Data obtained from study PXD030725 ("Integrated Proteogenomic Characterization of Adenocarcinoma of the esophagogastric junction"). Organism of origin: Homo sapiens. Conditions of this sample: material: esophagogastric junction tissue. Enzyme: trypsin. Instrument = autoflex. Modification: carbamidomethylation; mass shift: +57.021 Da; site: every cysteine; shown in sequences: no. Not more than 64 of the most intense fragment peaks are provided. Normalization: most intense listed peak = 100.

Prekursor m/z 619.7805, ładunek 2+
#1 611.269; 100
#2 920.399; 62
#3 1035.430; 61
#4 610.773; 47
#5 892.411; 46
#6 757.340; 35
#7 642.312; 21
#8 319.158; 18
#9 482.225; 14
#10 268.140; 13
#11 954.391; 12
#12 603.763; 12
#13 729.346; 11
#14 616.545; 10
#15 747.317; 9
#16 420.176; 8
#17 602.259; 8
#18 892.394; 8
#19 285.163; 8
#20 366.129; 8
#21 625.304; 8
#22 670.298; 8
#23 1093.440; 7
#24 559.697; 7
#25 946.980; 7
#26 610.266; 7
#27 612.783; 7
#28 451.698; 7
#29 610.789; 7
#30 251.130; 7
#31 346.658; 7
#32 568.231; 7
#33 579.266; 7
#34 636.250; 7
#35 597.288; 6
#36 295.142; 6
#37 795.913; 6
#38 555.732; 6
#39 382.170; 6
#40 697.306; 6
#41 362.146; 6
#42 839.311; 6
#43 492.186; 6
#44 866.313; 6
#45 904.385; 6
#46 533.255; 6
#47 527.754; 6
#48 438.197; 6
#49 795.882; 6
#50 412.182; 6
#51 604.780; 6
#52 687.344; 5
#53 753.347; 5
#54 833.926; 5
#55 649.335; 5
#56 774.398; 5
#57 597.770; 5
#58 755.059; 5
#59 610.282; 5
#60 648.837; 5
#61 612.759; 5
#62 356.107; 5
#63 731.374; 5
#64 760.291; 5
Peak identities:
y3 +N[Deamidated]GK	319.158
y4 +Y	482.225
y6 +QS	697.306
y8 +PC	954.391
b2 +QR	285.163
b5 +PCQ	670.298
b6 +S	757.340
b7 +Y	920.399
b8 +N[Deamidated]	1035.430
y7-18(2+)	420.176
b2-17	268.140
b7-18(2+)	451.698
a5	642.312
precursor-18(2+)	610.773
precursor-17(2+)	611.269
SYN[Deamidated] internal	366.129
Best hit: QRPCQSYN[Deamidated]GK, probability 95%
Molecular formula: C50H79N17O18S
Precursor mass error: -3.6 ppm
Bonds covered: 6 of 9
Protein match: Tetraspanin-8 (TSPAN8, P19075)
Protein positions: 178-187
Precursor neutral mass: 1237.546 Da